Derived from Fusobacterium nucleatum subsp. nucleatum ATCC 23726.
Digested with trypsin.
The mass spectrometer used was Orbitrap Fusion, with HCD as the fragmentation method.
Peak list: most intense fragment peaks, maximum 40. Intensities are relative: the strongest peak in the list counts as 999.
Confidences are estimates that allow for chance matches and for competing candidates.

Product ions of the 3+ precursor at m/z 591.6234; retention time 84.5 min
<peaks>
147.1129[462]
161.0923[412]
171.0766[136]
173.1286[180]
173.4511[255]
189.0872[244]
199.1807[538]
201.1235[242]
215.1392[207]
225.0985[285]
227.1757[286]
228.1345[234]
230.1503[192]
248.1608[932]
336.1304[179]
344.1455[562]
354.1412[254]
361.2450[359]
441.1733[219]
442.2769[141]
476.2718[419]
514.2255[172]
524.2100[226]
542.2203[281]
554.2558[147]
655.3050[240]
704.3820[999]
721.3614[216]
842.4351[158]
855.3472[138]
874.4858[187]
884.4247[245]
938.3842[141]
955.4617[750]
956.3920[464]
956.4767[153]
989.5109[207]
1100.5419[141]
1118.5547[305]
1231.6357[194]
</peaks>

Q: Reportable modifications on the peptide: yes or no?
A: No.

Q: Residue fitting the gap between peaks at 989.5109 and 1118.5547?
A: The gap amounts to 129.0438; the matching residue is glutamate (E) at residue mass 129.0426.

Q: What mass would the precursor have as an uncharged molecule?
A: From (m/z − 1.00728) × 3 we get 1771.848 Da.

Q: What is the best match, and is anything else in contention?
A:
1. TSESHIEDGIIDDITK (near certain)

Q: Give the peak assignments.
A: 147.1129 y1+; 248.1608 y2+; 361.2450 y3+; 476.2718 y4+; 704.3820 y6+; 874.4858 y8+; 989.5109 y9+; 1118.5547 y10+; 1231.6357 y11+; 189.0872 b2+; 542.2203 b5+; 655.3050 b6+; 956.3920 b9+; 230.1503 y2-H2O+; 1100.5419 y10-H2O+; 171.0766 b2-H2O+; 524.2100 b5-H2O+; 938.3842 b9-H2O+; 161.0923 a2+; 514.2255 a5+; 199.1807 internal II-CO; 215.1392 internal IT; 225.0985 internal SH; 227.1757 internal II; 336.1304 internal ESH-H2O; 344.1455 internal IDD; 354.1412 internal ESH; 441.1733 internal SESH

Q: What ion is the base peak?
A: At m/z 704.3820: y6+, corresponding to the last 6 residues (IDDITK), charge 1+.

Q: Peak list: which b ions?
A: b2, b5, b6 and b9.

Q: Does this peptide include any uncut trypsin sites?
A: Zero.

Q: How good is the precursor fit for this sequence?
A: Calc. m/z 591.6231, error +0.4 ppm.